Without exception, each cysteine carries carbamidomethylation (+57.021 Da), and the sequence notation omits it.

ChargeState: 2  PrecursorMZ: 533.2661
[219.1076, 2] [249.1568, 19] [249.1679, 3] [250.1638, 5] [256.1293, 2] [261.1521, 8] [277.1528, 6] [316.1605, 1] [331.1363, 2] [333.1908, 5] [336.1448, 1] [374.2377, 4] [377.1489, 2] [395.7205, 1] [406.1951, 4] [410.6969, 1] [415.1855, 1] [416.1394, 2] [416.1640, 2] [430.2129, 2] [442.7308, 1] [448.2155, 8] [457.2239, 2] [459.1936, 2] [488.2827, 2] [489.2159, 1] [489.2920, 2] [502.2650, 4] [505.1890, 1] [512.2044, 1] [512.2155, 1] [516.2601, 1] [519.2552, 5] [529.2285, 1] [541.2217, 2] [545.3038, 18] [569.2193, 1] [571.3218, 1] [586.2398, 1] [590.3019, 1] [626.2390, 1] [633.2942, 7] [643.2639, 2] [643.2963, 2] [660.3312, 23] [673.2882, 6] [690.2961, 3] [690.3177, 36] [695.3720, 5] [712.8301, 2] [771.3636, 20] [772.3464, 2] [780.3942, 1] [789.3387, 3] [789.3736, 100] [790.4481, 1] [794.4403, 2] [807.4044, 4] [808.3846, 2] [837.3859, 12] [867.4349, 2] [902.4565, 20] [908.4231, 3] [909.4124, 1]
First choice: YIEDGNLGGK [near certain, 99%]
Modified residues: none; Calculated mass: 1064.5138 Da; Precursor mass error: +3.6 ppm; Explained intensity: 58%; Protein: K(+)-insensitive pyrophosphate-energized proton pump (hppA, A0ABY6HLR5); Stretches of unproven order: G8-K10
Identified fragments:
261.1521 → y3
374.2377 → y4
488.2827 → y5
545.3038 → y6
660.3312 → y7
789.3736 → y8
902.4565 → y9
277.1528 → b2
406.1951 → b3
643.2963 → y7-NH3
771.3636 → y8-H2O
772.3464 → y8-NH3
442.7308 → y9-H2O++
249.1568 → a2
416.1394 → int. EDGN

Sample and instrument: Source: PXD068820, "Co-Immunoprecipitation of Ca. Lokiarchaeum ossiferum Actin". Sample species: Candidatus Lokiarchaeum ossiferum. Recorded for this sample: material: formaldehyde-crosslinked cell lysate; treatment: IgG beads (control); extract: immunoprecipitation, on-bead digest. Digest: trypsin. Data were collected on timsTOF HT.